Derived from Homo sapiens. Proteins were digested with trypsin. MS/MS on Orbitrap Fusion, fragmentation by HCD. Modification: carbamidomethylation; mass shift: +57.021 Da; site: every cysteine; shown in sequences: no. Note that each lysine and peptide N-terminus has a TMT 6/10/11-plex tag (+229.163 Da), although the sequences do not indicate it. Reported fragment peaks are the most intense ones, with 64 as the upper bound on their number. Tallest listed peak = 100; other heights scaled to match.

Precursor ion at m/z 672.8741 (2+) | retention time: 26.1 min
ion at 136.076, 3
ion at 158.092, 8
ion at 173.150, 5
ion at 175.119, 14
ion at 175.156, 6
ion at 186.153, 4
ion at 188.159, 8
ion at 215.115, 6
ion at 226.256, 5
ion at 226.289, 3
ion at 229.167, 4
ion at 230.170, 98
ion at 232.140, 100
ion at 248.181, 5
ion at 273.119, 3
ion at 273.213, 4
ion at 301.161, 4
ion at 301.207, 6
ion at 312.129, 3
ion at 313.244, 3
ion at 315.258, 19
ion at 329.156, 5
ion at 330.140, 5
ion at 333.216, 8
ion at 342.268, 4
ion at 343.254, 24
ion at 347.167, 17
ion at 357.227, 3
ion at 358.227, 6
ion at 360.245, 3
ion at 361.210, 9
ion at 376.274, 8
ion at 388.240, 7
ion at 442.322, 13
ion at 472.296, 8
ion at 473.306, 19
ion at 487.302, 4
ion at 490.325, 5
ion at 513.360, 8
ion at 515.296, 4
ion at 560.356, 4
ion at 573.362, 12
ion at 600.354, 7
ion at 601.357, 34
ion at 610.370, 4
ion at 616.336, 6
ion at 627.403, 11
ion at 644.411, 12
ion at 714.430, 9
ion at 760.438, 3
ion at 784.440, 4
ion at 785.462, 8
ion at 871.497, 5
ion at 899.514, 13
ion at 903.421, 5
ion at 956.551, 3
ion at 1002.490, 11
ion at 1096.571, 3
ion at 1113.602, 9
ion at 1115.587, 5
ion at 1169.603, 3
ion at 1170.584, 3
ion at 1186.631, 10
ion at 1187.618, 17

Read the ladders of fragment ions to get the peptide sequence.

With a charge of 2+, the precursor at m/z 672.8741 amounts to 1343.734 Da as a neutral molecule.

y fragments, read from the C-terminus, starting with one water and one proton (19.018):
y1 175.119: +156.101 = R
y2 232.140: +57.021 = G
y3 347.167: +115.027 = perhaps D
y? 903.421: +556.254 = an unresolved gap
y? 1002.490: +99.069 = V
MH+ minus the last y ion: 342.25 = L/I with the terminal +229.16

Reading the b ions from the N-terminus, with a proton (1.007) as the start:
b1 343.254: +342.247 = L/I with the terminal +229.16
b2 442.322: +99.068 = V
b3 513.360: +71.038 = A
b4 627.403: +114.043 = N
b5 714.430: +87.027 = S
b6 785.462: +71.032 = A
b7 899.514: +114.052 = N
b9 1113.602: +214.088 = tentatively D + V, order unknown
Delta (MH+ - H2O - last b): 213.13 = tentatively G + R, or N + V, order unknown

Across the two ladders, b 899.514 to the complement of y 347.167: 99.07 = V

Sequence with mass gaps: LVANSANV{115.027}GR. Each L may be isoleucine.

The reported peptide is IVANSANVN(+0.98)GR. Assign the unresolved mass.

Gap 115.027 -> N(+0.98) (115.027)
The peptide's calculated mass is 1343.736 Da.

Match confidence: 0.99
Assignments: 175.12 y1 | 232.14 y2 | 347.17 y3 | 903.42 y9 | 1002.49 y10 | 343.25 b1 | 442.32 b2 | 513.36 b3 | 627.40 b4 | 714.43 b5 | 785.46 b6 | 899.51 b7 | 1113.60 b9 | 158.09 y1-NH3 | 215.12 y2-NH3 | 329.16 y3-H2O | 330.14 y3-NH3 | 610.37 b4-NH3 | 1096.57 b9-NH3 | 315.26 a1 | 273.12 internal-ANS | 230.17 cleaved tag